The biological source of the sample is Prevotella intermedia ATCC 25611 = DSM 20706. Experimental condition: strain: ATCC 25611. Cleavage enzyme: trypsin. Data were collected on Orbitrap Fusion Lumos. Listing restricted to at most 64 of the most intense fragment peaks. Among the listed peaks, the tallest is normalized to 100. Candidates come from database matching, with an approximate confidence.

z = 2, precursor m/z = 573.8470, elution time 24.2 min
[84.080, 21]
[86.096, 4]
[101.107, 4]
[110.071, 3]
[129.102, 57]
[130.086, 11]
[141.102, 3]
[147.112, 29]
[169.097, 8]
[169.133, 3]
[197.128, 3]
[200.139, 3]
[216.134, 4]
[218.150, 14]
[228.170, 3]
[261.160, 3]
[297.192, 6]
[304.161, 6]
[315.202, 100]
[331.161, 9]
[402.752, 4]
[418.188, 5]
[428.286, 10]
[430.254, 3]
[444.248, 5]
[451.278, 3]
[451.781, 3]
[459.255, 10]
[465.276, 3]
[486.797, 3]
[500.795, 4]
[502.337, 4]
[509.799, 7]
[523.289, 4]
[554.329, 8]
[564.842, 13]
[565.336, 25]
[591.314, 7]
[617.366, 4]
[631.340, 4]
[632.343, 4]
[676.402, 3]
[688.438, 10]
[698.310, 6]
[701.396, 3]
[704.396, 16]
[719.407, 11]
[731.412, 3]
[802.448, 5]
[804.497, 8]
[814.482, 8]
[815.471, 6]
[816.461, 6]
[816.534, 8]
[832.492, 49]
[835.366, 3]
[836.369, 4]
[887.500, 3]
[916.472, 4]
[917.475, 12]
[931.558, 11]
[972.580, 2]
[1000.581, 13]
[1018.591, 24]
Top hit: KSDKLFIPAK
Estimated probability: 99%
Modifications: none; Chemical formula: C54H91N13O14; Calculated mass: 1145.6808 Da; Explained intensity: 81%; Cleavages seen: 8 of 9; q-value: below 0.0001; Residues whose order the peaks leave open: L5-F6
Marked peaks:
147.112,y1
218.150,y2
315.202,y3
428.286,y4
688.438,y6
816.534,y7
931.558,y8
1018.591,y9
509.799,y9²⁺
216.134,b2
331.161,b3
459.255,b4
719.407,b6
832.492,b7
465.276,b8²⁺
1000.581,b9
500.795,b9²⁺
129.102,y1-H2O
130.086,y1-NH3
200.139,y2-H2O
297.192,y3-H2O
554.329,b5-H2O
701.396,b6-H2O
814.482,b7-H2O
815.471,b7-NH3
101.107,a1
804.497,a7
972.580,a9
564.842,precursor-H2O²⁺
565.336,precursor-NH3²⁺
141.102,int PA-CO
169.097,int PA
261.160,int LF
444.248,int SDKL
502.337,int KLFI
84.080,immonium K-NH3
86.096,immonium L/I